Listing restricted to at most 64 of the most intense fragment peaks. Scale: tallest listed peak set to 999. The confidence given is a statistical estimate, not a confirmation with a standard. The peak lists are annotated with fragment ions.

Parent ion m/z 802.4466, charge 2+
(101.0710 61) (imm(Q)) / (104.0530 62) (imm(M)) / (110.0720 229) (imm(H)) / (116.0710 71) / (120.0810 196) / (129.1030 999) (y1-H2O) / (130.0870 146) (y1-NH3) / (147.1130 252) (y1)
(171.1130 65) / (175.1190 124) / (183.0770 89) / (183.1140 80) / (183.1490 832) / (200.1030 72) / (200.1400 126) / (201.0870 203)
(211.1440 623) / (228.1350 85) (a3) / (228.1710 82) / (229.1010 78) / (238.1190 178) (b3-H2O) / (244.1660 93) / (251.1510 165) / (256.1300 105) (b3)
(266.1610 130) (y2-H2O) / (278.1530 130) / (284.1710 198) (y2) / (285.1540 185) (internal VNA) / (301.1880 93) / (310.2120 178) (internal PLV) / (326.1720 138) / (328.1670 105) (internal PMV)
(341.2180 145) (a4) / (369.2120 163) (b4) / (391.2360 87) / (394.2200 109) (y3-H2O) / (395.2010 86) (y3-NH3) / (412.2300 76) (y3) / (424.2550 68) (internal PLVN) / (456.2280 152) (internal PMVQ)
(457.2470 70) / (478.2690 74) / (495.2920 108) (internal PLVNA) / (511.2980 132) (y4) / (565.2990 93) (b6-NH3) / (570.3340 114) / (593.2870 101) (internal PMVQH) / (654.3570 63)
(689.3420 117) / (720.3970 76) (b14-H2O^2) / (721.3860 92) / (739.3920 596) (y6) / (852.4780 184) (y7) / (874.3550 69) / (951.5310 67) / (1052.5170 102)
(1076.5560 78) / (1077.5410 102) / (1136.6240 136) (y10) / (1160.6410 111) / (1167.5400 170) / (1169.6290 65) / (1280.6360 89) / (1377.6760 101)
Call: ASPLVNAVIPMVQHK, probability 90%
Mods: none
Molecular formula: C72H122N20O19S
Calculated monoisotopic mass: 1602.8916 Da
Matched intensity: 52%
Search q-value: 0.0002
Source protein: arginine--tRNA ligase (NCU08195, Q7S3P2)
Position in protein: 216-230
Protein's organism: Neurospora crassa
Residues the ladder does not order: A1-P3, N6-V8, P10-M11

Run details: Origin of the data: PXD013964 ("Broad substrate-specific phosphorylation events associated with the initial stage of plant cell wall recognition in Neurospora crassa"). In terms of species, the sample is from Neurospora crassa. Recorded for this sample: strain: FGSC 2489; genotype: wild type; medium: Vogel's salts, pre-grown on 2% sucrose; treatment: D-galacturonic acid + L-rhamnose; dose: 1 mM each; time: 2 minute. Digestion protease: trypsin. Recorded on Q Exactive.